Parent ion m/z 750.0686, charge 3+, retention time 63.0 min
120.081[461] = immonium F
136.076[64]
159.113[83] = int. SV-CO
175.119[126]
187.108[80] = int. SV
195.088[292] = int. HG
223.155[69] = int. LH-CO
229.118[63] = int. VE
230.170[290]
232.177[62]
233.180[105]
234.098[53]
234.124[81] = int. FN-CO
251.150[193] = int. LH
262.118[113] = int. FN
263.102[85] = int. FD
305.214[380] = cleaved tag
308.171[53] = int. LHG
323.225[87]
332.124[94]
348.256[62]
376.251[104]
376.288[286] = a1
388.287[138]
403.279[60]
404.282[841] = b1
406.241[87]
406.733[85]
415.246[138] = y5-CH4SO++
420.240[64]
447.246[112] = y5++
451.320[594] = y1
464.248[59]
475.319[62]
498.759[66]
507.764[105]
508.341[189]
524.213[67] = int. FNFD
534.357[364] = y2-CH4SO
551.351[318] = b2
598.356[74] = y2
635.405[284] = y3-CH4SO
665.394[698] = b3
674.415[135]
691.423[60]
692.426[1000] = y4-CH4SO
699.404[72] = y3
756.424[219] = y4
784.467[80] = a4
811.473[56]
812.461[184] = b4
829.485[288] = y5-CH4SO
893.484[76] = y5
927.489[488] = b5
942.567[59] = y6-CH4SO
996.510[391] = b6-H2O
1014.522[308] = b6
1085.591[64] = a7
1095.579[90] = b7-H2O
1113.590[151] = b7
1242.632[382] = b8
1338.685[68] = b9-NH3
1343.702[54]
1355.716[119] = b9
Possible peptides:
#1 [TMTpro]-VFNFDSVELHGTM[Oxidation]K[TMTpro] (confidence 0.99)
Modified residues: a TMTpro tag on the N-terminus, oxidation on M13 and a TMTpro tag on K14 | Molecular formula: C89[13C]14H160N20[15N]4O29S | Mass error: -0.7 ppm | Bond coverage: 13 of 13 | Organism: Rattus norvegicus | Neutral mass: 2247.184 Da | Order not shown by the fragments: none

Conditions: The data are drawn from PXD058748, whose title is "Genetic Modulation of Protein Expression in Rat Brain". The sample analysed here came from Rattus norvegicus. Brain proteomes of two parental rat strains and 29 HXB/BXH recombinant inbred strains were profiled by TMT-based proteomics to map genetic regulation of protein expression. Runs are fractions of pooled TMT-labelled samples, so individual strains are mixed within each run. The sample: material: whole brain. Digestion protease: trypsin. Acquisition details: instrument Orbitrap Fusion, fragmentation HCD.